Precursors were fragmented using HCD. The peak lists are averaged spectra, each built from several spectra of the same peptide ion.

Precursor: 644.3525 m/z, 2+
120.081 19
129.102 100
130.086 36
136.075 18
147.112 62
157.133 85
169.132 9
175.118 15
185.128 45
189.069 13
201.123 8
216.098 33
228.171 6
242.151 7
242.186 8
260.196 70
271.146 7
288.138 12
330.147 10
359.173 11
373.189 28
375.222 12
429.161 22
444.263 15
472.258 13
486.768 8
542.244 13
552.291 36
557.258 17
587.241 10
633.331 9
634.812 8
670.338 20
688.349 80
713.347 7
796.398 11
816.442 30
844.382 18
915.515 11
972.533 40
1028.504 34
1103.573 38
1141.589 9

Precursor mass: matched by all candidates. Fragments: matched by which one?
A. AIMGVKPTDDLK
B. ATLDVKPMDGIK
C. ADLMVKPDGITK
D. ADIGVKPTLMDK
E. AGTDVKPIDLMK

Choice A, AIMGVKPTDDLK. Matched b and y ion counts: 15 for A, 5 for B, 2 for C, 2 for D and 2 for E.

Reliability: 99%
Explained peaks:
  129.102 y1-H2O+
  130.086 y1-NH3+
  147.112 y1+
  157.133 a2+
  185.128 b2+
  189.069 internal MG
  228.171 internal VK
  242.186 y2-H2O+
  260.196 y2+
  288.138 internal MGV
  373.189 b4+
  375.222 y3+
  429.161 internal PTDD
  444.263 a5+
  472.258 b5+
  486.768 y9++
  542.244 internal PTDDL
  552.291 y10++
  670.338 y6-H2O+
  688.349 y6+
  816.442 y7+
  915.515 y8+
  972.533 y9+
  1028.504 b10+
  1103.573 y10+
  1141.589 b11+